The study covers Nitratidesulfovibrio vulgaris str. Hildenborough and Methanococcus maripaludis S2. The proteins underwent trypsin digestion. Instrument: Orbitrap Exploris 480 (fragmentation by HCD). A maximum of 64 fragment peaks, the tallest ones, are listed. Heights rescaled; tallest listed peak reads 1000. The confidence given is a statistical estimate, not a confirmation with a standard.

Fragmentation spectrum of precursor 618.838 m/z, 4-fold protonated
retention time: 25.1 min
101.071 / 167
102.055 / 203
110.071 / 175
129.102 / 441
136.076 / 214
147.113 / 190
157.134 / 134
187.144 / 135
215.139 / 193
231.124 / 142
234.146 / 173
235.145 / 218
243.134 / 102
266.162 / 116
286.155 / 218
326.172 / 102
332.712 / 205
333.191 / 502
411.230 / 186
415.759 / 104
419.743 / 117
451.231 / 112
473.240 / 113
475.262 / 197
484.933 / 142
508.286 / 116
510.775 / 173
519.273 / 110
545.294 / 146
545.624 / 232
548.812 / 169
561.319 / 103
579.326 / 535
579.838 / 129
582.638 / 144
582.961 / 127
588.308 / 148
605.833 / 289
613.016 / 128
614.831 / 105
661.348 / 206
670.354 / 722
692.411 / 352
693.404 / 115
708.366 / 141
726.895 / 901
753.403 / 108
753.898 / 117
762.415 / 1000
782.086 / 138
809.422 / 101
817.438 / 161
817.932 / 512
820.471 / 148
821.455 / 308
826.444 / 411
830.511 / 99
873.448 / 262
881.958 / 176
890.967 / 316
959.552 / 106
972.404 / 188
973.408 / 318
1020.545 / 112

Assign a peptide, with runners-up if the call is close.
KHEIAIEQAIENHEIRVEVSK
Assignment confidence: near certain, 99%
Other contenders: nothing close

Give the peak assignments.
| m/z | ion |
|---|---|
| 101.071 | Imm-Q |
| 102.055 | Imm-E |
| 110.071 | Imm-H |
| 129.102 | y1-18 |
| 147.113 | y1 |
| 215.139 | internal EI-28 |
| 234.146 | y2 |
| 243.134 | internal EI |
| 266.162 | b2 |
| 411.230 | b7(2+) |
| 415.759 | y7(2+) |
| 451.231 | internal HEIA |
| 475.262 | b8(2+) |
| 484.933 | y12(3+) |
| 508.286 | b4 |
| 510.775 | b9(2+) |
| 548.812 | y9(2+) |
| 579.326 | b5 |
| 605.833 | y10(2+) |
| 661.348 | y11-18(2+) |
| 670.354 | y11(2+) |
| 692.411 | b6 |
| 726.895 | y12(2+) |
| 753.403 | y13-18(2+) |
| 753.898 | y13-17(2+) |
| 762.415 | y13(2+) |
| 782.086 | y20(3+) |
| 817.438 | y14-18(2+) |
| 817.932 | y14-17(2+) |
| 821.455 | b7 |
| 826.444 | y14(2+) |
| 830.511 | y7 |
| 881.958 | y15-18(2+) |
| 890.967 | y15(2+) |
| 959.552 | y8 |
| 1020.545 | b9 |

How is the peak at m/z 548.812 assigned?
What appears at m/z 548.812 is y9(2+), namely the last 9 residues (HEIRVEVSK), charge 2+.

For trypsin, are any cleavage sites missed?
Cleavage did not occur after K1 and R16; the total is 2.